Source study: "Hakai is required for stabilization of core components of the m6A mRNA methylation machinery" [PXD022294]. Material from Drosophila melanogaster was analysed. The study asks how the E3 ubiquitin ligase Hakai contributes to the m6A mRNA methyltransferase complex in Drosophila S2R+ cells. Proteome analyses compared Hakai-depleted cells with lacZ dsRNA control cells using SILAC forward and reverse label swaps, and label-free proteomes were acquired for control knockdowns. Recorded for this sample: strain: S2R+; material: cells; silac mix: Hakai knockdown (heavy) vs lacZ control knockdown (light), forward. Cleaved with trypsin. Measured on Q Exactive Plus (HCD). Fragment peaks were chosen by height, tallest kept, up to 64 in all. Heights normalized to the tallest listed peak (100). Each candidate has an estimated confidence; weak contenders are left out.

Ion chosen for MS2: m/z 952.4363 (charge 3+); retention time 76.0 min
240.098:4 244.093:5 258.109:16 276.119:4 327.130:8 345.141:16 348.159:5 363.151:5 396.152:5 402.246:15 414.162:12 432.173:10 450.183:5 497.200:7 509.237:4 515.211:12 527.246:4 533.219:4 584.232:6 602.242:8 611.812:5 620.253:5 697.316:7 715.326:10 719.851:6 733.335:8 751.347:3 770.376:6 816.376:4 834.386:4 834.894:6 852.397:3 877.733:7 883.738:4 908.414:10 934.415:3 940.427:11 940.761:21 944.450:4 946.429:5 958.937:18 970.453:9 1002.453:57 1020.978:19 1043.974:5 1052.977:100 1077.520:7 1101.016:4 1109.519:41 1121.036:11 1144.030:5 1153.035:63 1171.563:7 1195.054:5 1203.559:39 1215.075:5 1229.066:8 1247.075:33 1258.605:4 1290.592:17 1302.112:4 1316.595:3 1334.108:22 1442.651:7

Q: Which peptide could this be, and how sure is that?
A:
* TSSSSTSLTSTM[+15.9949]ETSEYRESVADLNR: 0.99

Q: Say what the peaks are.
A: 258.109 b3-H2O, 276.119 b3, 345.141 b4-H2O, 363.151 b4, 402.246 y3, 432.173 b5-H2O, 450.183 b5, 533.219 b6-H2O, 611.812 y10²⁺, 620.253 b7-H2O, 719.851 y12²⁺, 733.335 b8-H2O, 751.347 b8, 770.376 y13²⁺, 834.386 b9-H2O, 834.894 y14²⁺, 852.397 b9, 908.414 y15²⁺, 946.429 precursor-H2O³⁺, 958.937 y16²⁺, 970.453 y17-CH4SO²⁺, 1002.453 y17²⁺, 1020.978 y18-CH4SO²⁺, 1043.974 y18-H2O²⁺, 1052.977 y18²⁺, 1077.520 y19-CH4SO²⁺, 1109.519 y19²⁺, 1121.036 y20-CH4SO²⁺, 1144.030 y20-H2O²⁺, 1153.035 y20²⁺, 1171.563 y21-CH4SO²⁺, 1195.054 y21-NH3²⁺, 1203.559 y21²⁺, 1215.075 y22-CH4SO²⁺, 1247.075 y22²⁺, 1290.592 y23²⁺, 1302.112 y24-CH4SO²⁺, 1334.108 y24²⁺